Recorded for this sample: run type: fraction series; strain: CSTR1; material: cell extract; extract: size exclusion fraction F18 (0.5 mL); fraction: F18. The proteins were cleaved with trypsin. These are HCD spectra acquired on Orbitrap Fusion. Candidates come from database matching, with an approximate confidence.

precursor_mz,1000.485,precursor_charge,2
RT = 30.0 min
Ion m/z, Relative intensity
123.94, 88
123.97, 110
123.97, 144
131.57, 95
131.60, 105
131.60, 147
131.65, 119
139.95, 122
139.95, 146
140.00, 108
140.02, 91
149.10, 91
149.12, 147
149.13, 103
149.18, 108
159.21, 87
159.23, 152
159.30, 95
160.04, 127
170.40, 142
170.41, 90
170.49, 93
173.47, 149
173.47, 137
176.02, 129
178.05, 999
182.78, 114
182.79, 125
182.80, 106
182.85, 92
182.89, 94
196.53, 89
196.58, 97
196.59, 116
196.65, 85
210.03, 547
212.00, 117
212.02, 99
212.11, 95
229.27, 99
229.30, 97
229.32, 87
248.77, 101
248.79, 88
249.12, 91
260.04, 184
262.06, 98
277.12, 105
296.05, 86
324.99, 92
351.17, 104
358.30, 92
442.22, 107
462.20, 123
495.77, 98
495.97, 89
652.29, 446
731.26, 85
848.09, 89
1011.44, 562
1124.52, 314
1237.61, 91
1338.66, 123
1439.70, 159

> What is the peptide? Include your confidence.
FEGQVTTILPFDGPC[Carbamidomethyl]YR, probability 0.99

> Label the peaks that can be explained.
- y_5, 652.29
- y_8, 1011.44
- y_9, 1124.52
- y_10, 1237.61
- y_11, 1338.66
- y_12, 1439.70
- b_2, 277.12
- b_4, 462.20
- a_2, 249.12

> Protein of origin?
Molybdopterin-synthase adenylyltransferase (moeB, Q1PV71, Kuenenia stuttgartiensis), residues 158 to 174.

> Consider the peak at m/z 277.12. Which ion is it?
The annotation at m/z 277.12 is b_2, which stands for the first 2 residues (FE), charge 1+.